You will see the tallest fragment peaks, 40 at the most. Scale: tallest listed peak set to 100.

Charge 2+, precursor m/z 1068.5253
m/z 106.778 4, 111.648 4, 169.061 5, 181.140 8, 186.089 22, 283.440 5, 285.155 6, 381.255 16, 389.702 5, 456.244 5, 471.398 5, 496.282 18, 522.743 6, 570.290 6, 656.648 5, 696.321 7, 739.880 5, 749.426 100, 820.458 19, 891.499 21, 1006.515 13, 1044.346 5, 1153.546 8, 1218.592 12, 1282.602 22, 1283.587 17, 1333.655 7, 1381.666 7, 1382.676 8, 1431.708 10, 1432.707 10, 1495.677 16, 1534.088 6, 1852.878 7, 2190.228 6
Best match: GQVGGEINVEM[Oxidation]DAAPGVDLSR[Label:13C(6)]
Reliability: near certain, 99%
Calculated mass: 2135.0260 Da; Explained intensity: 70%; Bond coverage: 12 of 20; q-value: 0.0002; From protein: Keratin, type I cytoskeletal 17 (KRT17, Q04695); Species: Homo sapiens; Measured neutral mass: 2135.036 Da; Order not shown by the fragments: G1-Q2, G4-N8, P15-V17, L19-S20
Fragment ions:
m/z 106.778 4 = ?, 111.648 4 = ?, 169.061 5 = b2-17, 181.140 8 = y1, 186.089 22 = b2, 283.440 5 = ?, 285.155 6 = b3, 381.255 16 = y3, 389.702 5 = ?, 456.244 5 = int EINV, 471.398 5 = ?, 496.282 18 = y4, 522.743 6 = ?, 570.290 6 = ?, 656.648 5 = ?, 696.321 7 = ?, 739.880 5 = ?, 749.426 100 = y7, 820.458 19 = y8, 891.499 21 = y9, 1006.515 13 = y10, 1044.346 5 = ?, 1153.546 8 = y11, 1218.592 12 = ?, 1282.602 22 = y12, 1283.587 17 = ?, 1333.655 7 = ?, 1381.666 7 = y13, 1382.676 8 = y13 13C, 1431.708 10 = y14-64, 1432.707 10 = y14-64 13C, 1495.677 16 = ?, 1534.088 6 = ?, 1852.878 7 = ?, 2190.228 6 = ?

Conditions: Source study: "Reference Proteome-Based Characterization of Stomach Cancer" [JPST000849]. The sample derives from Homo sapiens. Experimental condition: strain: SNU-16; material: cells; health: stomach cancer; fraction: fraction 6. For digestion, trypsin was used. The measurements used Q Exactive as the mass spectrometer and HCD for fragmentation.